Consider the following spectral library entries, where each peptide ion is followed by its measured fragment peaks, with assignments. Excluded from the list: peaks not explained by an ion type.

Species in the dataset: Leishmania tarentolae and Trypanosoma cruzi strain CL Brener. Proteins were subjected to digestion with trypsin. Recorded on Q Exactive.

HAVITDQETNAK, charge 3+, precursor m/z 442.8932
101.07:2909 "immonium Q" / 102.06:1173 "immonium E" / 110.07:3283 "immonium H" / 129.10:1539 "y(1)-H2O" / 147.11:1750 "y(1)"
181.11:1139 "a(2)" / 209.10:7282 "b(2)" / 216.10:1096 "internal TN" / 218.15:1936 "y(2)" / 252.65:2082 "b(5)-H2O++"
290.16:3611 "b(3)-H2O" / 308.17:10000 "b(3)" / 315.17:1064 "y(3)-NH3" / 332.19:1488 "y(3)" / 336.67:1249 "y(6)-H2O++"
393.26:1144 "a(4)" / 421.26:7066 "b(4)" / 433.24:4525 "y(4)" / 504.29:3497 "b(5)-H2O" / 522.30:1189 "b(5)"
544.28:1264 "y(5)-H2O" / 562.28:4330 "y(5)" / 637.33:1736 "b(6)" / 673.32:3984 "y(6)-NH3" / 690.34:1226 "y(6)"
805.36:1230 "y(7)"
How sure: high, 99%